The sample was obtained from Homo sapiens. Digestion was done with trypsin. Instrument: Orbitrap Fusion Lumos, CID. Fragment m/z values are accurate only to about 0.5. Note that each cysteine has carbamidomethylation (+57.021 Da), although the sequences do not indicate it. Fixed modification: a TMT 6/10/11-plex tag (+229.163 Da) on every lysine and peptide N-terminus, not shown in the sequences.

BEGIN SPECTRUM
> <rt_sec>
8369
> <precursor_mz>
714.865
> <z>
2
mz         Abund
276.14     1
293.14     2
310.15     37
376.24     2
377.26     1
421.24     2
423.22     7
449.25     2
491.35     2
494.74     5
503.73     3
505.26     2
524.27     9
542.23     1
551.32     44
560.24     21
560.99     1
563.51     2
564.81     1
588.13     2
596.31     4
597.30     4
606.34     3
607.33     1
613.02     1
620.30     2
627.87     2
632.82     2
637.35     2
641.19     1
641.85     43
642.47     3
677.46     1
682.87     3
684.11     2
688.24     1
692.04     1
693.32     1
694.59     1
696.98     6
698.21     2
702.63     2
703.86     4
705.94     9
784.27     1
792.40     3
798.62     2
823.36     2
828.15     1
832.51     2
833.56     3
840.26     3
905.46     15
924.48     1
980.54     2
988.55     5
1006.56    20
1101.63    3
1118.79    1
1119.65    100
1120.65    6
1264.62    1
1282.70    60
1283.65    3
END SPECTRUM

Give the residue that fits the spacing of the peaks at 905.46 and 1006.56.
A residue mass of 101.05, that of threonine (T), matches the observed gap of 101.10.

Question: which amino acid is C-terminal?
Q = glutamine.

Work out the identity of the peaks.
310.15 y2, 423.22 y3, 524.27 y4, 637.35 y5, 905.46 b6, 1006.56 b7, 1119.65 b8, 1282.70 b9, 293.14 y2-NH3, 988.55 b7-H2O, 1101.63 b8-H2O, 705.94 prec-H2O^2, 1120.65 b8+i, 1283.65 b9+i

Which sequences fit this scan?
FQDGDLTLYQ, near certain

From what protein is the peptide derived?
Glutathione S-transferase P (GSTP1, P09211), residues 56 to 65.

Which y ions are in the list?
y2, y3, y4 and y5.

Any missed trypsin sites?
Missed cleavages: none.